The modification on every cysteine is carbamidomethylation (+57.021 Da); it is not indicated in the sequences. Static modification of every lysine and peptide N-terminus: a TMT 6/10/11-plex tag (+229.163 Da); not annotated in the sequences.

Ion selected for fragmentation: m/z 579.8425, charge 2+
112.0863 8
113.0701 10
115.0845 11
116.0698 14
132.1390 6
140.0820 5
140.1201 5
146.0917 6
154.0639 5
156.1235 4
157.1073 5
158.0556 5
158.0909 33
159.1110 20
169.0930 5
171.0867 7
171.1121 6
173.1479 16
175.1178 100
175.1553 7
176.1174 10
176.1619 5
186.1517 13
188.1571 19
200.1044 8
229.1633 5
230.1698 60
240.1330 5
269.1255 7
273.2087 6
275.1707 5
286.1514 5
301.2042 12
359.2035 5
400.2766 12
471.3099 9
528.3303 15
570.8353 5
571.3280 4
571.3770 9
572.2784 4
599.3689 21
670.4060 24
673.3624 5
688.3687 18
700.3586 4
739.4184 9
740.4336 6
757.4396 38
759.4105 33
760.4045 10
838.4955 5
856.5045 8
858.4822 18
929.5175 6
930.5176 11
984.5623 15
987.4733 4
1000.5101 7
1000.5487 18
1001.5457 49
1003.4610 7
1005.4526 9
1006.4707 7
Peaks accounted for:
mz,ion
112.0863,imm. R-17
157.1073,y1-18
158.0909,y1-17
171.1121,VA internal
175.1178,y1
230.1698,tag ion
273.2087,a1
286.1514,y2-17
301.2042,b1
400.2766,b2
471.3099,b3
528.3303,b4
570.8353,parent-18(2+)
571.3280,parent-17(2+)
571.3770,a5
599.3689,b5
670.4060,b6
688.3687,y7
739.4184,b7-18
757.4396,b7
759.4105,y8
838.4955,b8-18
856.5045,b8
858.4822,y9
984.5623,b9
Candidate: AVAGAASVQR (confident)
PTMs: only the fixed ones
Bonds covered: 9 of 9
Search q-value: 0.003
From protein: Uncharacterized protein (HaLaN_25172, A0A6A0A486)
Protein positions: 533-542
Cleavage: one end was not made by the enzyme

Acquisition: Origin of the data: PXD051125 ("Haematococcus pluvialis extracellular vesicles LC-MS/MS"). Sample details: organism: Haematococcus pluvialis; material: extracellular vesicles from culture medium; treatment: high light (350 µmol/m2/s) and sodium acetate (45 mM) stress; extract: exosome protein extraction kit, tryptic peptides; method: TMT labelling, HPLC fractionation, LC-MS/MS. Protein cleavage by trypsin.